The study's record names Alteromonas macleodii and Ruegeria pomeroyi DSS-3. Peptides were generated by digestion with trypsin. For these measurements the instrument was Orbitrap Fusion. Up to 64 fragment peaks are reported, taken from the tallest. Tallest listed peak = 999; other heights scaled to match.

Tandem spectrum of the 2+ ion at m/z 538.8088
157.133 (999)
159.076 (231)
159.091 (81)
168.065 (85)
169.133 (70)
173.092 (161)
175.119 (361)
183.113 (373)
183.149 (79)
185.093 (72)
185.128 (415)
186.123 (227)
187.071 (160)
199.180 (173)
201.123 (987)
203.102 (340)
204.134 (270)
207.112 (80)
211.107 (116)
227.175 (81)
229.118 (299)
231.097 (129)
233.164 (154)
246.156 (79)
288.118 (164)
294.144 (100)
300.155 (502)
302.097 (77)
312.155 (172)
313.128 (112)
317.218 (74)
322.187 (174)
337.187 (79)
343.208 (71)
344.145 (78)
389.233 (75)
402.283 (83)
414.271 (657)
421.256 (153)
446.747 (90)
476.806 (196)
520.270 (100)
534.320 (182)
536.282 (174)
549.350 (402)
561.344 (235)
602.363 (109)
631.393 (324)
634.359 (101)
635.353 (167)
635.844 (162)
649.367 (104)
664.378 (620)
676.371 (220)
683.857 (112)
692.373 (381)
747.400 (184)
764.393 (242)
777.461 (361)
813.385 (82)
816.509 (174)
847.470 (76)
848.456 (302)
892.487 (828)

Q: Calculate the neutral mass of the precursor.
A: 1075.603 Da, found by subtracting 1.00728 from the m/z and multiplying the difference by 2.

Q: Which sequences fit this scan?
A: ALDIDFVRK
ID confidence: confident, 99%

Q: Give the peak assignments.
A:
157.133 a(2)
185.128 b(2)
300.155 b(3)
344.145 DID internal
389.233 y(6)++
402.283 y(3)
446.747 y(7)++
549.350 y(4)
664.378 y(5)
777.461 y(6)
892.487 y(7)

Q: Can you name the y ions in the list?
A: y3, y4, y5, y6 and y7.

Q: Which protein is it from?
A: Aminotransferase, class V (SPO1916, Q5LS54, Ruegeria pomeroyi), residues 2 to 10.

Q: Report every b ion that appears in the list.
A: b2 and b3.

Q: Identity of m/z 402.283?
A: The m/z 402.283 peak is y(3), meaning the last 3 residues (VRK), charge 1+.